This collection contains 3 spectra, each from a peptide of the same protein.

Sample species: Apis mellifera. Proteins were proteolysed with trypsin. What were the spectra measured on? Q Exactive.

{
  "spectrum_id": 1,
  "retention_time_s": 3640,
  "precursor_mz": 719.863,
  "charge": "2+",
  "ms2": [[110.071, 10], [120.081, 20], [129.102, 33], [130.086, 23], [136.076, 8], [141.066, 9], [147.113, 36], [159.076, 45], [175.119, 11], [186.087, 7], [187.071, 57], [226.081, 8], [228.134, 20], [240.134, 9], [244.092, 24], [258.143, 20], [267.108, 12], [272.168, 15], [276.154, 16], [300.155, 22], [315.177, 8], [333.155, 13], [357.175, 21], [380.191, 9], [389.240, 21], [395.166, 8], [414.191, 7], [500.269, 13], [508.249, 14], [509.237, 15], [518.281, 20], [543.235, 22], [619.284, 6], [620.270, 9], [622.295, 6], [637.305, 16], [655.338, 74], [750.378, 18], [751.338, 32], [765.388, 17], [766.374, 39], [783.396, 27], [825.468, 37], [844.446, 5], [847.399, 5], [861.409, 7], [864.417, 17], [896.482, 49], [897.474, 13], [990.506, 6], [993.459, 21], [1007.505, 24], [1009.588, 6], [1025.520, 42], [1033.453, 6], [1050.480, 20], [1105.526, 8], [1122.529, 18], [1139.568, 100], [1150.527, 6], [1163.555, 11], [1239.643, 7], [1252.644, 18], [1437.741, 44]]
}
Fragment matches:
  147.113 y1 +K
  276.154 y2 +E
  389.240 y3 +L
  518.281 y4 +E
  655.338 y5 +H
  783.396 y6 +Q
  896.482 y7 +L
  1025.520 y8 +E
  1139.568 y9 +N
  1252.644 y10 +L
  187.071 b2 +DA
  300.155 b3 +L
  414.191 b4 +N
  543.235 b5 +E
  1050.480 b9
  1163.555 b10 +L
  129.102 y1-H2O
  130.086 y1-NH3
  258.143 y2-H2O
  500.269 y4-H2O
  765.388 y6-H2O
  1007.505 y8-H2O
  1122.529 y9-NH3
  766.374 b7-H2O
  1033.453 b9-NH3
  159.076 a2
  226.081 int NE-H2O
  228.134 int LN
  244.092 int NE
  267.108 int HE
  357.175 int LNE
  380.191 int HEL
  395.166 int QHE
  508.249 int ELQH
  110.071 Imm-H
Best match: DALNELQHELEK (99%)

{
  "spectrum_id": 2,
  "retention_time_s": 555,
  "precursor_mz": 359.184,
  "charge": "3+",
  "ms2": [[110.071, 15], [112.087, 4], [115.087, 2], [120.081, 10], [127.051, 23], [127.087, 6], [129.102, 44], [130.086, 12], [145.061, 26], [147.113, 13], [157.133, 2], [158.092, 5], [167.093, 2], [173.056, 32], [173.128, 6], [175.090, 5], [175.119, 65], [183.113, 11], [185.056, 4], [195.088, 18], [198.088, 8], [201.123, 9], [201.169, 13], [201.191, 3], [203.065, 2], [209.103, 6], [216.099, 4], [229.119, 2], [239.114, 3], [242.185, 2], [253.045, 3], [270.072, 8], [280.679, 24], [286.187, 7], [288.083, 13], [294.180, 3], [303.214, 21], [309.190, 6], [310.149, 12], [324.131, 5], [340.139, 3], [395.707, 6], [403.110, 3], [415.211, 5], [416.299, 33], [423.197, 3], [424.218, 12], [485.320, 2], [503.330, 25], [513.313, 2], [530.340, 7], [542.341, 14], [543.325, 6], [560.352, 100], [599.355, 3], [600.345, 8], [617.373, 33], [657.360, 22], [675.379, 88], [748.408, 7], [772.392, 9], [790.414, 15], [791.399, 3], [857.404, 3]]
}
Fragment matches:
  175.119 y1 +R
  303.214 y2 +K
  416.299 y3 +L
  503.330 y4 +S
  560.352 y5 +G
  280.679 y5^2+
  675.379 y6 +D
  395.707 y7^2+ +D
  424.218 y8^2+ +G
  229.119 b2 +LD
  158.092 y1-NH3
  286.187 y2-NH3
  485.320 y4-H2O
  542.341 y5-H2O
  543.325 y5-NH3
  772.392 y7-H2O
  415.211 y8-H2O^2+
  201.123 a2
  127.051 int GS-H2O
  145.061 int GS
  173.056 int DG
  242.185 int LK
  288.083 int DGD
  403.110 int DGDD
  112.087 Imm-R-NH3
Best match: LDGDDGSLKR (99%)

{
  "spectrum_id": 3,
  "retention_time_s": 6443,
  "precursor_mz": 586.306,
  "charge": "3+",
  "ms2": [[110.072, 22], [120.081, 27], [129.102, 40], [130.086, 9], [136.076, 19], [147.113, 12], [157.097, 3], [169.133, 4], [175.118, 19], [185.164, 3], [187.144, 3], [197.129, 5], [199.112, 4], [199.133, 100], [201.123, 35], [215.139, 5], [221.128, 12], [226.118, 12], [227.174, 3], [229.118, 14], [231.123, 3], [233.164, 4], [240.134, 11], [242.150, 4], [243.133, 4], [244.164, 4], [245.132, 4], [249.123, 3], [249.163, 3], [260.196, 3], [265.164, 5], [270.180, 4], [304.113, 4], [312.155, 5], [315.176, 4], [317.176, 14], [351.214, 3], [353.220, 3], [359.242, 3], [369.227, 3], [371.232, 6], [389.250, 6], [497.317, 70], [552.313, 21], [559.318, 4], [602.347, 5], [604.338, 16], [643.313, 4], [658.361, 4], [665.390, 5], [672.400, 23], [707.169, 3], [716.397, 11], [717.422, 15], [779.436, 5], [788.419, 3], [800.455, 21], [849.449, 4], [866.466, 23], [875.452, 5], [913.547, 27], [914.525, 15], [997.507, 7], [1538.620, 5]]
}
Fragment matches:
  175.118 y1 +R
  389.250 y3 +TL
  552.313 y4 +Y
  665.390 y5 +L
  779.436 y6 +N
  866.466 y7 +S
  997.507 y8 +M
  304.113 b3 +TSD
  371.232 y3-H2O
  849.449 y7-NH3
  643.313 b6-H2O
  136.076 Imm-Y
Best match: TSDLMLVMSNLYTLR (99%)

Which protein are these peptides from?
UTP--glucose-1-phosphate uridylyltransferase (412069, A0A7M7GWK7).

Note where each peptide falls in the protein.
LDGDDGSLKR (7-16), DALNELQHELEK (33-44), TSDLMLVMSNLYTLR (402-416).

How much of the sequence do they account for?
37 of 513 residues, which is 7%.